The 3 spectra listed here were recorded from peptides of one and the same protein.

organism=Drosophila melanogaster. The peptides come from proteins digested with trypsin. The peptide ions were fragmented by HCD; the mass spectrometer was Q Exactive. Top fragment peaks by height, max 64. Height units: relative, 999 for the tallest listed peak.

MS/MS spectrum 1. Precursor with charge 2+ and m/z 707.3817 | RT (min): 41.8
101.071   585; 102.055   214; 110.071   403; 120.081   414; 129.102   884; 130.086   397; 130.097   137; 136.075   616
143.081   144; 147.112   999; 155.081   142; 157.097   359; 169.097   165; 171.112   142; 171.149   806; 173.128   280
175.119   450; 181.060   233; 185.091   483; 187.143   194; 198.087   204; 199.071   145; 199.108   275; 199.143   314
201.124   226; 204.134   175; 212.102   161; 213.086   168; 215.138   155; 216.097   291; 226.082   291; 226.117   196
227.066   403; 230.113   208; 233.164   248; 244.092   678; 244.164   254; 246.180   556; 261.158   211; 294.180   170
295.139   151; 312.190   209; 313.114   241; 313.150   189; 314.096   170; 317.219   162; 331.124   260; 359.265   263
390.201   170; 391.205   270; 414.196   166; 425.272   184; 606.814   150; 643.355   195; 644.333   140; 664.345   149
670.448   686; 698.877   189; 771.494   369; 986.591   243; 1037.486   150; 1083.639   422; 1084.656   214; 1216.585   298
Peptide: QDSPSQTPTIIVK (confidence 99%)
Peak identities:
101.071   585 "a1"; 102.055   214 "n/a"; 110.071   403 "n/a"; 120.081   414 "n/a"; 129.102   884 "y1-H2O"; 130.086   397 "y1-NH3"; 130.097   137 "n/a"; 136.075   616 "n/a"
143.081   144 "n/a"; 147.112   999 "y1"; 155.081   142 "n/a"; 157.097   359 "n/a"; 169.097   165 "n/a"; 171.112   142 "n/a"; 171.149   806 "n/a"; 173.128   280 "n/a"
175.119   450 "n/a"; 181.060   233 "n/a"; 185.091   483 "n/a"; 187.143   194 "n/a"; 198.087   204 "n/a"; 199.071   145 "n/a"; 199.108   275 "n/a"; 199.143   314 "n/a"
201.124   226 "n/a"; 204.134   175 "n/a"; 212.102   161 "n/a"; 213.086   168 "n/a"; 215.138   155 "n/a"; 216.097   291 "a2"; 226.082   291 "b2-H2O"; 226.117   196 "n/a"
227.066   403 "b2-NH3"; 230.113   208 "n/a"; 233.164   248 "n/a"; 244.092   678 "b2"; 244.164   254 "n/a"; 246.180   556 "y2"; 261.158   211 "n/a"; 294.180   170 "int PTI-H2O"
295.139   151 "int PSQ-H2O"; 312.190   209 "int PTI"; 313.114   241 "b3-H2O"; 313.150   189 "int PSQ"; 314.096   170 "b3-NH3"; 317.219   162 "n/a"; 331.124   260 "b3"; 359.265   263 "y3"
390.201   170 "n/a"; 391.205   270 "n/a"; 414.196   166 "int PSQT"; 425.272   184 "int PTII"; 606.814   150 "n/a"; 643.355   195 "y12++"; 644.333   140 "n/a"; 664.345   149 "n/a"
670.448   686 "y6"; 698.877   189 "n/a"; 771.494   369 "y7"; 986.591   243 "y9"; 1037.486   150 "b10-H2O"; 1083.639   422 "y10"; 1084.656   214 "n/a"; 1216.585   298 "n/a"

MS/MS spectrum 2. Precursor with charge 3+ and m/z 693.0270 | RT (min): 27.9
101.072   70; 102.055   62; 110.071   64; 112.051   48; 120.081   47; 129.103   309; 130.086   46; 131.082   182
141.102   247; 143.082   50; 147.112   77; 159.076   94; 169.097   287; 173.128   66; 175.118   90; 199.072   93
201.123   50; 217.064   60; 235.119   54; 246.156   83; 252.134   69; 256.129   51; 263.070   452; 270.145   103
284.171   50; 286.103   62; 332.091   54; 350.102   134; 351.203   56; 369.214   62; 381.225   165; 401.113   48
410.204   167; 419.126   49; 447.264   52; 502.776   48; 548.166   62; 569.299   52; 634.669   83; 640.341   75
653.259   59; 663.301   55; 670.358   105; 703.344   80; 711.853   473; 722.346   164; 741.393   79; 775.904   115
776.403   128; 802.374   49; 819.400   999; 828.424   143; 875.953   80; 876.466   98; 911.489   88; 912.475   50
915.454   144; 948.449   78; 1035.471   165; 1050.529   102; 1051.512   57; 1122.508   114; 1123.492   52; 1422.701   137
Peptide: SAPATVKPPANQSSATTSPHK (confidence 99%)
Peak identities:
101.072   70 "Imm-Q"; 102.055   62 "n/a"; 110.071   64 "Imm-H"; 112.051   48 "n/a"; 120.081   47 "n/a"; 129.103   309 "y1-H2O"; 130.086   46 "y1-NH3"; 131.082   182 "a2"
141.102   247 "n/a"; 143.082   50 "n/a"; 147.112   77 "y1"; 159.076   94 "b2"; 169.097   287 "n/a"; 173.128   66 "n/a"; 175.118   90 "n/a"; 199.072   93 "n/a"
201.123   50 "n/a"; 217.064   60 "n/a"; 235.119   54 "n/a"; 246.156   83 "n/a"; 252.134   69 "int PAT-H2O"; 256.129   51 "b3"; 263.070   452 "n/a"; 270.145   103 "int PAT"
284.171   50 "y2"; 286.103   62 "n/a"; 332.091   54 "n/a"; 350.102   134 "n/a"; 351.203   56 "n/a"; 369.214   62 "int PATV"; 381.225   165 "y3"; 401.113   48 "n/a"
410.204   167 "b5-H2O"; 419.126   49 "n/a"; 447.264   52 "n/a"; 502.776   48 "n/a"; 548.166   62 "n/a"; 569.299   52 "y5"; 634.669   83 "n/a"; 640.341   75 "y19+++"
653.259   59 "n/a"; 663.301   55 "n/a"; 670.358   105 "y6"; 703.344   80 "y14-NH3++"; 711.853   473 "y14++"; 722.346   164 "n/a"; 741.393   79 "y7"; 775.904   115 "y15++"
776.403   128 "y15++ 13C"; 802.374   49 "n/a"; 819.400   999 "n/a"; 828.424   143 "y8"; 875.953   80 "y17++"; 876.466   98 "n/a"; 911.489   88 "y18++"; 912.475   50 "n/a"
915.454   144 "y9"; 948.449   78 "n/a"; 1035.471   165 "n/a"; 1050.529   102 "n/a"; 1051.512   57 "n/a"; 1122.508   114 "n/a"; 1123.492   52 "n/a"; 1422.701   137 "y14"

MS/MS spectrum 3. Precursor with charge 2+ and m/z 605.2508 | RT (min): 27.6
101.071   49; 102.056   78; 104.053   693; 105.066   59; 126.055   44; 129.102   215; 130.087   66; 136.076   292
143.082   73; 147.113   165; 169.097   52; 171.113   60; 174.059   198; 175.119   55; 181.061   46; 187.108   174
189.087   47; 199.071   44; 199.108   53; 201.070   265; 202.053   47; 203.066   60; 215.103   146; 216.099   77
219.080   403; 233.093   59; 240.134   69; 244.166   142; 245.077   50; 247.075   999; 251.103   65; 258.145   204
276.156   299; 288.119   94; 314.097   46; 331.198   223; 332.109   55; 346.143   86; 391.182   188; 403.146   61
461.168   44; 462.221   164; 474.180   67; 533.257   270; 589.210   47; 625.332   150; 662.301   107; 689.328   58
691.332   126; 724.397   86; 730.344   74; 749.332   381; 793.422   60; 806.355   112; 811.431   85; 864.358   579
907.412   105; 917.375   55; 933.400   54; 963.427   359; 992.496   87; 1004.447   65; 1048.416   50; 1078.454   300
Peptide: MDVDSEAADEK (confidence 99%)
Peak identities:
101.071   49 "n/a"; 102.056   78 "Imm-E"; 104.053   693 "Imm-M"; 105.066   59 "n/a"; 126.055   44 "n/a"; 129.102   215 "y1-H2O"; 130.087   66 "y1-NH3"; 136.076   292 "n/a"
143.082   73 "int AA"; 147.113   165 "y1"; 169.097   52 "n/a"; 171.113   60 "n/a"; 174.059   198 "n/a"; 175.119   55 "n/a"; 181.061   46 "n/a"; 187.108   174 "int DV-CO"
189.087   47 "n/a"; 199.071   44 "n/a"; 199.108   53 "n/a"; 201.070   265 "n/a"; 202.053   47 "n/a"; 203.066   60 "int DS"; 215.103   146 "int DV"; 216.099   77 "n/a"
219.080   403 "a2"; 233.093   59 "n/a"; 240.134   69 "n/a"; 244.166   142 "n/a"; 245.077   50 "int DE"; 247.075   999 "b2"; 251.103   65 "n/a"; 258.145   204 "y2-H2O"
276.156   299 "y2"; 288.119   94 "int SEA"; 314.097   46 "int DSE-H2O"; 331.198   223 "n/a"; 332.109   55 "int DSE"; 346.143   86 "b3"; 391.182   188 "y3"; 403.146   61 "int DSEA"
461.168   44 "b4"; 462.221   164 "y4"; 474.180   67 "n/a"; 533.257   270 "y5"; 589.210   47 "n/a"; 625.332   150 "n/a"; 662.301   107 "y6"; 689.328   58 "n/a"
691.332   126 "n/a"; 724.397   86 "n/a"; 730.344   74 "n/a"; 749.332   381 "y7"; 793.422   60 "n/a"; 806.355   112 "n/a"; 811.431   85 "n/a"; 864.358   579 "y8"
907.412   105 "n/a"; 917.375   55 "n/a"; 933.400   54 "n/a"; 963.427   359 "y9"; 992.496   87 "n/a"; 1004.447   65 "n/a"; 1048.416   50 "n/a"; 1078.454   300 "y10"

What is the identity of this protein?
Centrosome-associated zinc finger protein Cp190 (Cp190, Q24478).

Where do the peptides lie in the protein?
QDSPSQTPTIIVK (317-329), SAPATVKPPANQSSATTSPHK (375-395), MDVDSEAADEK (884-894).

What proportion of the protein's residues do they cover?
The sequence coverage is 45 of 1096 residues, equal to 4%.